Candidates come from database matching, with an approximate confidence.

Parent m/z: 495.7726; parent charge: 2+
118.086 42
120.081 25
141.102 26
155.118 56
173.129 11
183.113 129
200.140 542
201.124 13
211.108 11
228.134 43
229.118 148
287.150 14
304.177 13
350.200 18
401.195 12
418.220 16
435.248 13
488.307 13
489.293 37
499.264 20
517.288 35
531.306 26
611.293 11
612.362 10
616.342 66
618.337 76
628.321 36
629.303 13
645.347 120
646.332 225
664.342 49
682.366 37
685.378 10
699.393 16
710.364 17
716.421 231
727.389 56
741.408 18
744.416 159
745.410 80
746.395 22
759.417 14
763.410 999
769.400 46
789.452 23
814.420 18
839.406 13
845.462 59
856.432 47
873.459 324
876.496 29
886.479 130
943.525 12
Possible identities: {"NIFRNVEV": 0.99}
Intensity explained: 72%; Backbone bonds with an ion: 7 of 7; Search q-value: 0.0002; Observed mass: 989.531 Da; Order not shown by the fragments: none
Ion assignments:
  118.086 y1
  616.342 y5
  763.410 y6
  876.496 y7
  228.134 b2
  531.306 b4
  645.347 b5
  744.416 b6
  873.459 b7
  229.118 y2-H2O
  211.108 b2-NH3
  628.321 b5-NH3
  727.389 b6-NH3
  856.432 b7-NH3
  200.140 a2
  716.421 a6
  845.462 a7
  304.177 internal-FR
  418.220 internal-FRN
  499.264 internal-RNVE
  517.288 internal-FRNV
  120.081 imm F

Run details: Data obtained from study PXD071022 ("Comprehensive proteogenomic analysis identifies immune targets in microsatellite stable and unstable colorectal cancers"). Sample origin: Homo sapiens. Frozen tumour tissue was homogenised and lysed in CHAPS. MHC I complexes were immunoprecipitated with W6/32, eluted with acid and peptides desalted on C18 stage tips. Runs used a nanoLC Aurora 25 cm C18 column with a 106 min gradient on an Orbitrap Ascend in DDA mode. Recorded for this sample: material: primary tumor tissue (large intestine); clinical group: colorectal adenocarcinoma; extract: HLA class I peptides (W6/32 immunoprecipitation). The spectra come from peptides that were not subjected to protease digestion. MS/MS acquired on Orbitrap Ascend.